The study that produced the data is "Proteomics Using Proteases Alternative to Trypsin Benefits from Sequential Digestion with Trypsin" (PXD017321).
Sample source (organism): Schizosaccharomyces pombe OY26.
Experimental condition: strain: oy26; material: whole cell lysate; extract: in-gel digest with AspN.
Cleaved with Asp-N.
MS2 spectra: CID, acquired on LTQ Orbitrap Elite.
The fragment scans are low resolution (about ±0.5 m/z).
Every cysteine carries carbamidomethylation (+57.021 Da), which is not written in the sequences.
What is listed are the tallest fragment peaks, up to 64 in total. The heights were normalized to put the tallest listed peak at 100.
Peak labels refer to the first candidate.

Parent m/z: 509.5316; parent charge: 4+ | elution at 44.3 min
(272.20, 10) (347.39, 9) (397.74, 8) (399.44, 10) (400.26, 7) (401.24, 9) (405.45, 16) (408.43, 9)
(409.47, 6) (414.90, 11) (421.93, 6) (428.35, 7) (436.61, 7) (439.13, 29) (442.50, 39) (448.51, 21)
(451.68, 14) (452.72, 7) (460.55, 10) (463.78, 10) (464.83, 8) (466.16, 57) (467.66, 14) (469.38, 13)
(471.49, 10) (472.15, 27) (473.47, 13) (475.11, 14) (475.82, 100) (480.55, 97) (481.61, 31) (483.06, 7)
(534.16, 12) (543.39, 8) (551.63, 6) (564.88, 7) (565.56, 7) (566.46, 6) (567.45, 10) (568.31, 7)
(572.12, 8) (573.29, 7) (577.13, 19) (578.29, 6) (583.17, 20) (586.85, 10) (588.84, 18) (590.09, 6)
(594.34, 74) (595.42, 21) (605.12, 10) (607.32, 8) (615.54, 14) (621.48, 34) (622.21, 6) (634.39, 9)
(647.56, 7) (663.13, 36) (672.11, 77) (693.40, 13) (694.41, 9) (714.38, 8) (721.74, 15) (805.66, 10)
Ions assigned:
  272.20 y3 +PGV
  480.55 y5 +AH
  594.34 y6 +N
  693.40 y7 +V
  564.88 b10++
  621.48 b11++ +L
  672.11 b12++ +T
  721.74 b13++ +V
  663.13 b12-H2O++
  481.61 y5 iso1
  595.42 y6 iso1
Possible peptides:
* DVRNKQKTSALTVNAHPGV | 0.99
Mods: none | Chemical formula: C86H147N29O28 | Mass error: +0.1 ppm | Bond coverage: 6 of 18 | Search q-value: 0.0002